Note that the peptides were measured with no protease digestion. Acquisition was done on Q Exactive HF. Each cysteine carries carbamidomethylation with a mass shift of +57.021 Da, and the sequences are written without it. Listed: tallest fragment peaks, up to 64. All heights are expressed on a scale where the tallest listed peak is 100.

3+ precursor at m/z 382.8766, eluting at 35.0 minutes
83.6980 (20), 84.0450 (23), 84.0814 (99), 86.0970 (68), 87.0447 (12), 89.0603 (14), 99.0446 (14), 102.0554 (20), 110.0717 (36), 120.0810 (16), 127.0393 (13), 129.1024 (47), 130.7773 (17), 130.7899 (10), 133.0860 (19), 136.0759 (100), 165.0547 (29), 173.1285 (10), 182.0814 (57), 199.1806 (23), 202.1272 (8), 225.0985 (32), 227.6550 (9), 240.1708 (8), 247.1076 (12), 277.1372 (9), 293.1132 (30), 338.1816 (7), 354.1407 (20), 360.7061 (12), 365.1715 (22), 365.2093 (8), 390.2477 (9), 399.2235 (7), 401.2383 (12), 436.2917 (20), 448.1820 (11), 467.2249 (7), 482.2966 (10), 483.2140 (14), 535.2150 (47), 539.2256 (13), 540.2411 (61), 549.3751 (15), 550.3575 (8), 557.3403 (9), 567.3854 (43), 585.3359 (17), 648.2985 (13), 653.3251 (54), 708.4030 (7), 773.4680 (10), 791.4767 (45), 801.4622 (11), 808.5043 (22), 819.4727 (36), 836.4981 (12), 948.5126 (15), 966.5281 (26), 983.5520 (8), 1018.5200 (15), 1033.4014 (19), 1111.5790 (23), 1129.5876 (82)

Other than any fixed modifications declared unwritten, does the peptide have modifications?
None.

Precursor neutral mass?
1145.608 Da, i.e. (m/z − 1.00728) × 3.

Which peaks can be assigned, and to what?
182.0814 y1 +Y, 448.1820 y3 +HE, 535.2150 y4 +S, 648.2985 y5 +L, 1018.5200 y8 +KLE, 129.1024 b2++ +KK, 836.4981 b7, 293.1132 y2-H2O, 240.1708 b2-NH3, 482.2966 b4-NH3, 819.4727 b7-NH3, 948.5126 b8-NH3, 808.5043 a7, 338.1816 LSH internal, 354.1407 SHE internal, 467.2249 ELSH internal, 84.0450 imm(E-H2O), 84.0814 imm(K-NH3), 86.0970 imm(L/I), 102.0554 imm(E), 110.0717 imm(H), 136.0759 imm(Y)

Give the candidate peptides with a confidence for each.
KKLELSHEY, 99%

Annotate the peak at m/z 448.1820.
It is y3 at m/z 448.1820: the last 3 residues (HEY), charge 1+.

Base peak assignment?
Ion imm(Y) is the peak at m/z 136.0759: the immonium ion of tyrosine.

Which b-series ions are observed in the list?
b2 and b7.

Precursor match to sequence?
Calculated m/z 382.8766 implies an error of -0.1 ppm.